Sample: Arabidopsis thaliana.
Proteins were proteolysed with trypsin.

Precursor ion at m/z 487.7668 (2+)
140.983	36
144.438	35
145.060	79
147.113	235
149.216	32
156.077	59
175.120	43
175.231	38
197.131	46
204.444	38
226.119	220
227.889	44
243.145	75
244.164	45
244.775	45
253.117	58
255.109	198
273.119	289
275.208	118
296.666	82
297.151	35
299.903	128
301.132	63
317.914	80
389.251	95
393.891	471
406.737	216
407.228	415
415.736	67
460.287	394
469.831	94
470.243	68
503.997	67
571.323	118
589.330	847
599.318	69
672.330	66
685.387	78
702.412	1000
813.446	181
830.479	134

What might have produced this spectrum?
GSQLEANKK (0.99)

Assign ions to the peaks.
- b2, 145.060
- y1, 147.113
- NK internal, 243.145
- b3-H2O, 255.109
- b3, 273.119
- y2, 275.208
- y3, 389.251
- y7-H2O++, 406.737
- y7-NH3++, 407.228
- y7++, 415.736
- y4, 460.287
- y5-H2O, 571.323
- y5, 589.330
- y6-NH3, 685.387
- y6, 702.412
- y7-NH3, 813.446
- y7, 830.479

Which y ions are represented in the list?
y1, y2, y3, y4, y5, y6 and y7.

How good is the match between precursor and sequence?
m/z calculated: 487.7669. Resulting error: -0.2 ppm.